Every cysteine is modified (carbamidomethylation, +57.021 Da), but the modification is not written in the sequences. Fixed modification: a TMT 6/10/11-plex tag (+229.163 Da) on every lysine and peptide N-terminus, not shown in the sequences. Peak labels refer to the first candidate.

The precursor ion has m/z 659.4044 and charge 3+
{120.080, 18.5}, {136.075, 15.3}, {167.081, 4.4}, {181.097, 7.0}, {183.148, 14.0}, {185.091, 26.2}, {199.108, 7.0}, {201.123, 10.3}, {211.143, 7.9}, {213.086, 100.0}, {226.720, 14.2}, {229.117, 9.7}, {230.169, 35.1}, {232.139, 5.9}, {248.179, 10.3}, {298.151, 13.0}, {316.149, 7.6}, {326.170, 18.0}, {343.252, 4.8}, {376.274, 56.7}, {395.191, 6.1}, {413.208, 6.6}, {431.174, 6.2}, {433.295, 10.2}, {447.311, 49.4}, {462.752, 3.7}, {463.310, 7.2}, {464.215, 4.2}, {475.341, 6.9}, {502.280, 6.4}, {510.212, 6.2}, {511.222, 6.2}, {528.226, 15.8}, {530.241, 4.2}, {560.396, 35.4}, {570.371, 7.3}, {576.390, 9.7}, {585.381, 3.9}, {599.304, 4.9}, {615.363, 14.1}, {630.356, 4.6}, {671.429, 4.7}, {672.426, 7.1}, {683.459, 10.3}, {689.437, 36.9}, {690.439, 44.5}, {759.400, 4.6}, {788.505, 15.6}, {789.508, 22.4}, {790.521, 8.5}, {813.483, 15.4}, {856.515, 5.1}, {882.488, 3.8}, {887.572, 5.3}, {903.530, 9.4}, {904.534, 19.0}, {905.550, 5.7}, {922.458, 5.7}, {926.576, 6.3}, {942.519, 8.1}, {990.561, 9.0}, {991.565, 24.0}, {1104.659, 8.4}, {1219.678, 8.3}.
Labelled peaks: [(376.274, "y1"), (463.310, "y2"), (576.390, "y3"), (790.521, "y5"), (887.572, "y6"), (343.252, "b1"), (585.381, "b3"), (813.483, "b5"), (926.576, "b6"), (136.075, "imm(Y)"), (230.169, "whole tag")]
Likeliest peptide: ILEVELYPTLLSK [99%]
Formula: C88[13C]8H160N16[15N]2O25
Calculated monoisotopic mass: 1975.2011 Da
Error: -4.9 ppm
Matched intensity: 19%
Cleavages seen: 9 of 12
Observed mass: 1975.191 Da
Residues whose order the peaks leave open: L2-E3, V4-E5, T9-L10

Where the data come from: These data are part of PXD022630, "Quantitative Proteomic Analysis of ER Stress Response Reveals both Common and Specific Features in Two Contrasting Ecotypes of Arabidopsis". Sample origin: Arabidopsis thaliana. The study compares the proteome response to endoplasmic reticulum stress, induced by tunicamycin, in seedlings of two Arabidopsis ecotypes (Col and Ler) differing in stress sensitivity, with a bzip28 bzip60 double mutant in the Col background as a further control. Untreated and treated seedlings were analysed in three biological replicates using TMT isobaric labelling, so each run holds a mix of conditions. Sample conditions: material: whole seedlings. The protease used was trypsin. Fragmentation: HCD; instrument: Q Exactive.